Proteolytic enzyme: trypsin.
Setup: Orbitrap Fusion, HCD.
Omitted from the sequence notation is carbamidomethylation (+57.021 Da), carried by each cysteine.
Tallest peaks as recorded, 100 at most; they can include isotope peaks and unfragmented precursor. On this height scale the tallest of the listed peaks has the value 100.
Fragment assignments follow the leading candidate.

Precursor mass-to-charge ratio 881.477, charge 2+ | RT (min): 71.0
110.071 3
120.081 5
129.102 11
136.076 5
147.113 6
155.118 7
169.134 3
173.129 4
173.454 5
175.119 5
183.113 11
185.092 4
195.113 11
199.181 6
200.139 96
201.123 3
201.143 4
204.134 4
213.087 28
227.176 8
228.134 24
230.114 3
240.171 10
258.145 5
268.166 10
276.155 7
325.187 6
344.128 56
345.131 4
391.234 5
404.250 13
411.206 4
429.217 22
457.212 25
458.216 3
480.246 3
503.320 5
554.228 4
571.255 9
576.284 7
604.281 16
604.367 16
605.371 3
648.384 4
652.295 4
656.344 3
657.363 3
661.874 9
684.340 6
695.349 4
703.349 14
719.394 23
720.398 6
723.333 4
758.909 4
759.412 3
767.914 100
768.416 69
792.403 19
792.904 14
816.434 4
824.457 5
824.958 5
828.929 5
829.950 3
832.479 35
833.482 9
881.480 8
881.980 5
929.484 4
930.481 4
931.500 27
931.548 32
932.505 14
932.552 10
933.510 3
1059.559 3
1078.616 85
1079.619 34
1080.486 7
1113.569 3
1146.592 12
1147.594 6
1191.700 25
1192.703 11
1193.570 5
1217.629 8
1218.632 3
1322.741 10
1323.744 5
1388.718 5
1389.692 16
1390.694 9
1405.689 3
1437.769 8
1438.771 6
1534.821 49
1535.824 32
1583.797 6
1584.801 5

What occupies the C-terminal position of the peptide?
It is lysine (K).

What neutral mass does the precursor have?
1760.939 Da, which is the difference m/z − 1.00728 multiplied by 2.

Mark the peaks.
767.914 (y13 2+), 200.139 (a2), 1078.616 (y9), 768.416 (y13 2+ isotope), 344.128 (int. PDM), 1534.821 (y13), 832.479 (y7), 1079.619 (y9 isotope), 1535.824 (y13 isotope), 931.548 (y8), 213.087 (int. PD), 457.212 (int. LPDM), 1191.700 (y10), 228.134 (b2), 719.394 (y6), 604.367 (y5), 604.281 (int. PDMIF), 703.349 (int. PDMIFV), 404.250 (y3), 183.113 (int. TV-H2O), 129.102 (y1-H2O), 1192.703 (y10 isotope), 932.552 (y8 isotope), 1322.741 (y11), 661.874 (y11 2+), 833.482 (y7 isotope), 571.255 (b5), 881.480 (parent 2+), 1437.769 (y12), 276.155 (y2), 147.113 (y1), 684.340 (b6), 325.187 (b3), 1438.771 (y12 isotope), 720.398 (y6 isotope), 881.980 (parent 2+ isotope), 1323.744 (y11 isotope), 503.320 (y4), 258.145 (y2-H2O), 824.958 (y14 2+ isotope), 120.081 (F immonium), 824.457 (y14 2+), 554.228 (b5-NH3), 758.909 (y13-H2O 2+), 201.143 (a2 isotope), 345.131 (int. PDM isotope), 185.092 (int. PD-CO), 173.129 (int. TV-CO), 656.344 (a6), 759.412 (y13-H2O 2+ isotope), 458.216 (int. LPDM isotope), 605.371 (y5 isotope), 201.123 (int. TV)

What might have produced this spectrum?
NLPDMIFVIDTVKEK
ID confidence: high

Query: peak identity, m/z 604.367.
The ion y5 accounts for m/z 604.367: the last 5 residues (TVKEK), charge 1+.

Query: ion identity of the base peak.
The peak at m/z 767.914 comes from y13 2+, that is, the last 13 residues (PDMIFVIDTVKEK), charge 2+.

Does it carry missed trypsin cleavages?
1: after K13.